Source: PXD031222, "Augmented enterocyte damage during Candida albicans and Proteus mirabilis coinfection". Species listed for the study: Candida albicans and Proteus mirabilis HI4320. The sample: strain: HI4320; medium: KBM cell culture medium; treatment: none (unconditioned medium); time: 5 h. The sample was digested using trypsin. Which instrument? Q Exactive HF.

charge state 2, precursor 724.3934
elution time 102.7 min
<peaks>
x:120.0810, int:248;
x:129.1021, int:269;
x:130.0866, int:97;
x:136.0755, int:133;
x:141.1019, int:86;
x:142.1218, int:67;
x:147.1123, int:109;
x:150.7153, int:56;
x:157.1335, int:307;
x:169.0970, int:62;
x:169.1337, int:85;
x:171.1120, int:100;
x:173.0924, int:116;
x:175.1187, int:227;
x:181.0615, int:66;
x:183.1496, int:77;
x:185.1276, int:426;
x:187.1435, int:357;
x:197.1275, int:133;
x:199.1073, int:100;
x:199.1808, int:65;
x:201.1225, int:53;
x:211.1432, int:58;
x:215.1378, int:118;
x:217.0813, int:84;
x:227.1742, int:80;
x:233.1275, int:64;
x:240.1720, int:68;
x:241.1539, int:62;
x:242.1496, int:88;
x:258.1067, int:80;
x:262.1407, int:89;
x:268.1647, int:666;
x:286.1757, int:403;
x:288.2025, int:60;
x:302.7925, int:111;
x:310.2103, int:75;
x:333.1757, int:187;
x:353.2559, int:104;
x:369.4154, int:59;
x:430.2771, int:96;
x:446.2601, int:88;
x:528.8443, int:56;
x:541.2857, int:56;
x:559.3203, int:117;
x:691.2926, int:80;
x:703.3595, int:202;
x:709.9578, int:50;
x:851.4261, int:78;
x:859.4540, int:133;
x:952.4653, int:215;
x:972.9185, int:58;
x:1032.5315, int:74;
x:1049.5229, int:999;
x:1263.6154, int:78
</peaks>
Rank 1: LATLPTYEEAIAR [confident, 99%]
PTMs: none
Elemental formula: C65H106N16O21
Monoisotopic mass: 1446.7718 Da
Intensity explained: 59%
Cleavages seen: 8 of 12
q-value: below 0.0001
Protein match: Large ribosomal subunit protein uL10 (rplJ, B4EYV1)
Residues: 126-138
Fragment ions:
<peaks>
x:120.0810, int:248, ann:n/a;
x:129.1021, int:269, ann:n/a;
x:130.0866, int:97, ann:n/a;
x:136.0755, int:133, ann:immonium Y;
x:141.1019, int:86, ann:n/a;
x:142.1218, int:67, ann:n/a;
x:147.1123, int:109, ann:n/a;
x:150.7153, int:56, ann:n/a;
x:157.1335, int:307, ann:a2;
x:169.0970, int:62, ann:n/a;
x:169.1337, int:85, ann:n/a;
x:171.1120, int:100, ann:int PT-CO;
x:173.0924, int:116, ann:int AT;
x:175.1187, int:227, ann:y1;
x:181.0615, int:66, ann:n/a;
x:183.1496, int:77, ann:int LP-CO;
x:185.1276, int:426, ann:b2;
x:187.1435, int:357, ann:int TL-CO;
x:197.1275, int:133, ann:int TL-H2O;
x:199.1073, int:100, ann:int PT;
x:199.1808, int:65, ann:n/a;
x:201.1225, int:53, ann:n/a;
x:211.1432, int:58, ann:int LP;
x:215.1378, int:118, ann:int TL;
x:217.0813, int:84, ann:n/a;
x:227.1742, int:80, ann:n/a;
x:233.1275, int:64, ann:n/a;
x:240.1720, int:68, ann:n/a;
x:241.1539, int:62, ann:n/a;
x:242.1496, int:88, ann:n/a;
x:258.1067, int:80, ann:n/a;
x:262.1407, int:89, ann:n/a;
x:268.1647, int:666, ann:b3-H2O;
x:286.1757, int:403, ann:b3;
x:288.2025, int:60, ann:n/a;
x:302.7925, int:111, ann:n/a;
x:310.2103, int:75, ann:n/a;
x:333.1757, int:187, ann:n/a;
x:353.2559, int:104, ann:n/a;
x:369.4154, int:59, ann:n/a;
x:430.2771, int:96, ann:y4;
x:446.2601, int:88, ann:n/a;
x:528.8443, int:56, ann:n/a;
x:541.2857, int:56, ann:n/a;
x:559.3203, int:117, ann:y5;
x:691.2926, int:80, ann:int PTYEEA;
x:703.3595, int:202, ann:n/a;
x:709.9578, int:50, ann:n/a;
x:851.4261, int:78, ann:y7;
x:859.4540, int:133, ann:n/a;
x:952.4653, int:215, ann:y8;
x:972.9185, int:58, ann:n/a;
x:1032.5315, int:74, ann:n/a;
x:1049.5229, int:999, ann:y9;
x:1263.6154, int:78, ann:n/a
</peaks>